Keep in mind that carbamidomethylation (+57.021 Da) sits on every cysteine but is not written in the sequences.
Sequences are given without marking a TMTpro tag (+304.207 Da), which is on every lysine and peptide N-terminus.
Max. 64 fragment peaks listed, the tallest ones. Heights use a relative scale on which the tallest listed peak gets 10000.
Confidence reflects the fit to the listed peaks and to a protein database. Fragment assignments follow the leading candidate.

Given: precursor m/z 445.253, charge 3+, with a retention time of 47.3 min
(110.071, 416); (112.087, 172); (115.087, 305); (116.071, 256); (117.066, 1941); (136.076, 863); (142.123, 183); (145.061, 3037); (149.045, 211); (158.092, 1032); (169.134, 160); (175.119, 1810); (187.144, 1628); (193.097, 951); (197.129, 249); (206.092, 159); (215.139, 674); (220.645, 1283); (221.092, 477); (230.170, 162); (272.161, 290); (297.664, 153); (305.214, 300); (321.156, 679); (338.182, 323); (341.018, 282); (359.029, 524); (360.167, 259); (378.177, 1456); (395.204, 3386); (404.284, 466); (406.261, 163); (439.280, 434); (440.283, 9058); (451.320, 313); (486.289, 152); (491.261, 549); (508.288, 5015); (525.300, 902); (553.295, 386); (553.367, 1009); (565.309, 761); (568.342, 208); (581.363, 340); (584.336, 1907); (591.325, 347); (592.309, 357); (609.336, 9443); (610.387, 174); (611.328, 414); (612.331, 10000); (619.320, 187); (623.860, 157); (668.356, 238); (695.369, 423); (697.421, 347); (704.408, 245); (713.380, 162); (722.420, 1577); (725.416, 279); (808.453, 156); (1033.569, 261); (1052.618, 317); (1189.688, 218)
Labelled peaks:
* 612.331 = b3
* 609.336 = y5
* 508.288 = y4
* 395.204 = y3
* 584.336 = a3
* 175.119 = y1
* 187.144 = int IT-CO
* 722.420 = y6
* 378.177 = y3-NH3
* 158.092 = y1-NH3
* 193.097 = int GY-CO
* 136.076 = Y immonium
* 321.156 = y2-NH3
* 215.139 = int IT
* 491.261 = y4-NH3
* 221.092 = int GY
* 592.309 = y5-NH3
* 591.325 = y5-H2O
* 697.421 = a4
* 338.182 = y2
* 305.214 = tag ion
* 272.161 = int TIG
* 725.416 = b4
* 197.129 = int IT-H2O
* 704.408 = y6-H2O
* 112.087 = R-NH3 immonium
* 808.453 = b5-H2O
Putative peptide: SGYITIGYR
Match confidence: 0.99
Mods: only the fixed ones
Elemental formula: C55[13C]7H97N13[15N]2O17
Calculated monoisotopic mass: 1332.7362 Da
Intensity explained: 63%
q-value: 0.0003
Organism: Rattus norvegicus
Precursor neutral mass: 1332.737 Da
Order taken from the database: S1-Y3

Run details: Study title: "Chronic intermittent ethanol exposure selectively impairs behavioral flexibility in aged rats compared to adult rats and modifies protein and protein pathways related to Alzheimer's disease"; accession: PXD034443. Biological source: Rattus norvegicus. Sample details: material: hippocampus; time: young adult (8 weeks old at start); tmt mix: ethanol gavage and water gavage rats; fraction: 11. The protease here was trypsin. Instrument | Q Exactive HF.